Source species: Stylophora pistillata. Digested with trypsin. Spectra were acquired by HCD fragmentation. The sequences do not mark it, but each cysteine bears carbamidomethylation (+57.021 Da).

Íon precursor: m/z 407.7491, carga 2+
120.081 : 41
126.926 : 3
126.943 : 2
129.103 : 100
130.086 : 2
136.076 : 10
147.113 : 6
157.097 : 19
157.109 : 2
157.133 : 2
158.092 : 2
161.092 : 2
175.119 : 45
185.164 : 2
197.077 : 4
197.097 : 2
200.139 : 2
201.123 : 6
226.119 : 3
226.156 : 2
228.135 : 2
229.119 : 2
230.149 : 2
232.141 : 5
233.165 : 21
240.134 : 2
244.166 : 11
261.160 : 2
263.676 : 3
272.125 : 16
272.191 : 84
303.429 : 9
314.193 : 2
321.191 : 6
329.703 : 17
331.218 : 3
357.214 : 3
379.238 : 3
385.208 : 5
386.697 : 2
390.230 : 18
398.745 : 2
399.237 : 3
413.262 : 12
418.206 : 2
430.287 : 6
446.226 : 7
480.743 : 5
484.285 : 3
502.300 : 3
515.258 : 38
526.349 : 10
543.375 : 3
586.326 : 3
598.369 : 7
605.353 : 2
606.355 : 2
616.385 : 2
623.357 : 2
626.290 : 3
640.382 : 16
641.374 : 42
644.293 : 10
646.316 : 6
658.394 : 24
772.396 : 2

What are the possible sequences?
GVDLVRR
Estimated confidence: 0.99

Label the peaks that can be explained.
129.103: a2 | 157.097: b2 | 157.109: y1-H2O | 158.092: y1-NH3 | 175.119: y1 | 201.123: DL-CO internal | 229.119: DL internal | 263.676: y4-NH3²⁺ | 272.125: b3 | 272.191: y4²⁺ | 314.193: y2-NH3 | 321.191: y5-NH3²⁺ | 329.703: y5²⁺ | 331.218: y2 | 357.214: a4 | 379.238: y6²⁺ | 385.208: b4 | 398.745: p-H2O²⁺ | 399.237: p-NH3²⁺ | 413.262: y3-NH3 | 430.287: y3 | 484.285: b5 | 526.349: y4-NH3 | 543.375: y4 | 623.357: b6-NH3 | 640.382: b6 | 641.374: y5-NH3 | 658.394: y5

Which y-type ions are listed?
y1, y2, y3, y4, y5 and y6.

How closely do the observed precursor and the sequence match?
Calc. m/z 407.7483, error +1.9 ppm.

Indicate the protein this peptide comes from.
60 kDa heat shock protein, mitochondrial (HSPD1, A0A2B4SKV8), residues 474 to 480.

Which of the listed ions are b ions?
b2, b3, b4, b5 and b6.